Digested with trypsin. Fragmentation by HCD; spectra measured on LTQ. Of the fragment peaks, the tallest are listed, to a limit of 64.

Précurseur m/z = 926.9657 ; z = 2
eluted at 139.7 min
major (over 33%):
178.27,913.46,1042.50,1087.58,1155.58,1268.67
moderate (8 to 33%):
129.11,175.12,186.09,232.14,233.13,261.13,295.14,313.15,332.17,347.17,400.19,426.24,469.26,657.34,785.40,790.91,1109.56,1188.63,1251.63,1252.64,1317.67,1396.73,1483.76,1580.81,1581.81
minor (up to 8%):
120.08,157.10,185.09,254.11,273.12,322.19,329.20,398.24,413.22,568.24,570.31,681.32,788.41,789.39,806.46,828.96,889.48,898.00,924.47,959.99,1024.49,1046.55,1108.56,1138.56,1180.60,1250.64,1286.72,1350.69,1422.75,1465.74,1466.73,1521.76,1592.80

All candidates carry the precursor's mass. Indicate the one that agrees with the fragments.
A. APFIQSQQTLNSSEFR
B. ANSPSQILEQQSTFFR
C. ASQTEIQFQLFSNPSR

B, which is ANSPSQILEQQSTFFR. b and y ions matched: 2 for A, 16 for B and 2 for C.

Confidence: 99%
Peak labels: F immonium at 120.08; SP-CO internal at 157.10; y1+ at 175.12; SP internal at 185.09; b2+ at 186.09; b3+ at 273.12; PSQ-H2O internal at 295.14; PSQ internal at 313.15; y2+ at 322.19; SPSQ internal at 400.19; PSQI internal at 426.24; y3+ at 469.26; b6-NH3+ at 568.24; y4+ at 570.31; y5+ at 657.34; b7-NH3+ at 681.32; y6+ at 785.40; y13++ at 790.91; y7+ at 913.46; y8-H2O+ at 1024.49; y8+ at 1042.50; y9-NH3+ at 1138.56; y9+ at 1155.58; y10-NH3+ at 1251.63; y10-NH3+ isotope at 1252.64; y10+ at 1268.67; y11+ at 1396.73; y12-H2O+ at 1465.74; y12-NH3+ at 1466.73; y12+ at 1483.76; y13+ at 1580.81; y13+ isotope at 1581.81